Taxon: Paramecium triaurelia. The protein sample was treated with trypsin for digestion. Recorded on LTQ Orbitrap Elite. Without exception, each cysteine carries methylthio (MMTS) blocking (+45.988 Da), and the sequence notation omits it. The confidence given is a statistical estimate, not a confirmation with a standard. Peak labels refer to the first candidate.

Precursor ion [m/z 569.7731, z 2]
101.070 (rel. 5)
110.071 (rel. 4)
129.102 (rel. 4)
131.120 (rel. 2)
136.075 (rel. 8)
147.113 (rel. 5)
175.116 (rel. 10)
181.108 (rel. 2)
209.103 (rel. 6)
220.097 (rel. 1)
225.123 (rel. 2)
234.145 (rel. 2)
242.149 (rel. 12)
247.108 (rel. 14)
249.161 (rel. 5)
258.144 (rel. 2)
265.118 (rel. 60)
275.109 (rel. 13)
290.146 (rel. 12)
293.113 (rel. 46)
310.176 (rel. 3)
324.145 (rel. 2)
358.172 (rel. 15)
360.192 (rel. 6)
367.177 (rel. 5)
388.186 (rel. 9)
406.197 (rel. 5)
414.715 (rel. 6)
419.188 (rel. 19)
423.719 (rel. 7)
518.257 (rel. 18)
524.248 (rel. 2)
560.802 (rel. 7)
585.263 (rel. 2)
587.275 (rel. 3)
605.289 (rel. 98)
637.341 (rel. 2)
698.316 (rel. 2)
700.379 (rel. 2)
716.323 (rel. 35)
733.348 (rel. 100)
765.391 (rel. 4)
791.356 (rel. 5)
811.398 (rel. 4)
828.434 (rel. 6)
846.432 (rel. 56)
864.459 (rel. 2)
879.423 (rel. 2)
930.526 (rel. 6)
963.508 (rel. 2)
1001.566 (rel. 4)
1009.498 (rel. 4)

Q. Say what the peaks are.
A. y2 +DR at 290.146; y3 +E at 419.188; y4 +V at 518.257; y5 +S at 605.289; y6 +Q at 733.348; y6 2+ at 367.177; y7 +I at 846.432; y7 2+ at 423.719; y8 +Y at 1009.498; b2 +EY at 293.113; b3 +I at 406.197; y5-H2O at 587.275; y6-NH3 at 716.323; y6-H2O 2+ at 358.172; y7-H2O 2+ at 414.715; b3-H2O at 388.186; a2 at 265.118; int IQ at 242.149; immonium Q at 101.070; immonium Y at 136.075

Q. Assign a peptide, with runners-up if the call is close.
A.
* EYIQSVEDR | 99%

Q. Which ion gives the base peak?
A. You are looking at y6 at m/z 733.348, which corresponds to the last 6 residues (QSVEDR), charge 1+.

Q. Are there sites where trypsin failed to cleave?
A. Count: 0.

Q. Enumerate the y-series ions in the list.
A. y2, y3, y4, y5, y6, y7 and y8.